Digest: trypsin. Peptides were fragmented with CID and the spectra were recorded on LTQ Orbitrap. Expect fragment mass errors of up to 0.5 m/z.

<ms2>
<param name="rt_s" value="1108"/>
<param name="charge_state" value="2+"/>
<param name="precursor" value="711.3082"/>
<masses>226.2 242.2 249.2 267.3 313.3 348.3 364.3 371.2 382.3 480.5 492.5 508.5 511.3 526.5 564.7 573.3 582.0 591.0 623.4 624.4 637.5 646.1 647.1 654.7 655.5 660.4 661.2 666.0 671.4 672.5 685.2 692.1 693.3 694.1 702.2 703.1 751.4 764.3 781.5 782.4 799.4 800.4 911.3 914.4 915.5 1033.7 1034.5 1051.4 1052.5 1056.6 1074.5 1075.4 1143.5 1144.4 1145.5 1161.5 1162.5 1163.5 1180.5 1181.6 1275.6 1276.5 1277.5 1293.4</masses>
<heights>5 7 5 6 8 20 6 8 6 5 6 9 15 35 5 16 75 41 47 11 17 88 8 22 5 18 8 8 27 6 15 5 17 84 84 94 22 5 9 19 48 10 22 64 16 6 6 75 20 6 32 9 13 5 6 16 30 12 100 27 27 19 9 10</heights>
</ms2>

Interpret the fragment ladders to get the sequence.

The neutral mass is 1420.602 Da for the 2+ precursor at m/z 711.3082.

y ladder as read from the C-terminus, with water plus a proton (19.018) as the base:
y(n) 348.3: +329.3 = an open gap
y(n) 511.3: +163.0 = Y
y(n) 671.4: +160.1 = C(+57.02)
y(n) 799.4: +128.0 = K/Q
y(n) 914.4: +115.0 = D
y(n) 1051.4: +137.0 = H
y(n) 1180.5: +129.1 = E
Taking the last y ion from MH+ leaves 241.1 = perhaps K/Q + L/I (order unknown)

The b series goes from the N-terminus, and its starting value is a proton (1.007):
b2 242.2: +241.2 = perhaps K/Q + L/I (order unknown)
b3 371.2: +129.0 = E
b4 508.5: +137.3 = H
b5 623.4: +114.9 = D
b6 751.4: +128.0 = K/Q
b7 911.3: +159.9 = C(+57.02)
b8 1074.5: +163.2 = Y
b9 1161.5: +87.0 = S
b10 1275.6: +114.1 = N
Interval from the last b ion to the full peptide (MH+ less H2O): 128.0 = K/Q

That gives [gap 241.2]EHD(K/Q)C[Carbamidomethyl]YSN(K/Q); these steps do not settle the rest.

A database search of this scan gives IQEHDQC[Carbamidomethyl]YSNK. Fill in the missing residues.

Gap 241.2 -> IQ (241.143)
The whole peptide comes to 1420.604 Da, against 1420.602 measured.

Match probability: 0.99
Marked peaks: 1180.5 = y9+, 702.2 = parent-H2O++, 1051.4 = y8+, 914.4 = y7+, 799.4 = y6+, 623.4 = b5+, 591.0 = y9++, 526.5 = y8++, 1074.5 = b8+, 1162.5 = y9-H2O+, 1181.6 = y9+ M+1, 1275.6 = b10+, 671.4 = y5+, 751.4 = b6+, 911.3 = b7+, 654.7 = y10++, 1052.5 = y8+ M+1, 348.3 = y3+, 1276.5 = b10+ M+1, 782.4 = y6-NH3+, 1161.5 = b9+, 915.5 = y7+ M+1, 511.3 = y4+, 1143.5 = b9-H2O+, 624.4 = b5+ M+1, 800.4 = y6+ M+1, 1075.4 = b8+ M+1, 508.5 = b4+, 371.2 = b3+, 242.2 = b2+, 672.5 = y5+ M+1